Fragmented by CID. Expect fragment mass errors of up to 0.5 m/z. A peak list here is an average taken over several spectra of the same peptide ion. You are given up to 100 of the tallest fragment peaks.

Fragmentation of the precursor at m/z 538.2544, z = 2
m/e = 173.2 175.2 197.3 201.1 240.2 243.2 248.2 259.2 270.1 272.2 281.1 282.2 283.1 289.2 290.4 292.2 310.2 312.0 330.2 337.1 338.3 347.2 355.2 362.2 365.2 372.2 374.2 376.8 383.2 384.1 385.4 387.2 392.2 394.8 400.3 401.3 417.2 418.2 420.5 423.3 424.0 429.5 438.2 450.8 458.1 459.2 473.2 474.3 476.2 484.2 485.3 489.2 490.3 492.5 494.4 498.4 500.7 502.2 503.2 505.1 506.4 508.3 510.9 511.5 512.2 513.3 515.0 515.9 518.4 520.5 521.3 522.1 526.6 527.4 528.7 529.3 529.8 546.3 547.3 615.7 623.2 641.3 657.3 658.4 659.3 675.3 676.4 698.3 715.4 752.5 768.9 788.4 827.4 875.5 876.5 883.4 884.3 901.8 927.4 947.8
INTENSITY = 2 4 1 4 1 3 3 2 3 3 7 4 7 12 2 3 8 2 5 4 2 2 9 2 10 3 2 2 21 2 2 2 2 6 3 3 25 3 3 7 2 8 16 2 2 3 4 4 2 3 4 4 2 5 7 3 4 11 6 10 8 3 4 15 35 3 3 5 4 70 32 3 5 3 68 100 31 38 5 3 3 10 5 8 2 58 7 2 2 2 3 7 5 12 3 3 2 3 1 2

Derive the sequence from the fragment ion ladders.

A precursor at m/z 538.2544 with charge 2+ means a neutral mass of 1074.494 Da.

y-ion ladder, read starting at the C-terminus, from H2O plus a proton (19.018):
y1 175.2: +156.2 = R
y2 289.2: +114.0 = N
y3 417.2: +128.0 = K/Q
y4 546.3: +129.1 = E
y5 675.3: +129.0 = E
y6 788.4: +113.1 = L/I
y7 875.5: +87.1 = S
MH+ - last y ion: 200.0 = a gap that may be A + E, or C + P, or L/I + S, or T + V (this step gives no order)

Partial sequence: {200.0}SLEE(K/Q)NR. Each L may be isoleucine.

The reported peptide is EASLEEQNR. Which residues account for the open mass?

- EA: calculated 200.080, observed 200.0
Total: 1074.494 Da calculated, 1074.494 Da from the precursor.

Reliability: 99%
Interpreted peaks:
a2	173.2
y1	175.2
b2	201.1
b3-H2O	270.1
y2	289.2
b4-H2O	383.2
b4-H2O 13C	384.1
y3	417.2
y3 13C	418.2
y7-H2O²⁺	429.5
y7²⁺	438.2
a5	502.2
b5-H2O	512.2
b5-H2O 13C	513.3
prec-H2O²⁺	529.3
y4	546.3
y4 13C	547.3
b6-H2O	641.3
y5-H2O	657.3
y5	675.3
y5 13C	676.4
y6	788.4
y7	875.5
y7 13C	876.5
b8-H2O	883.4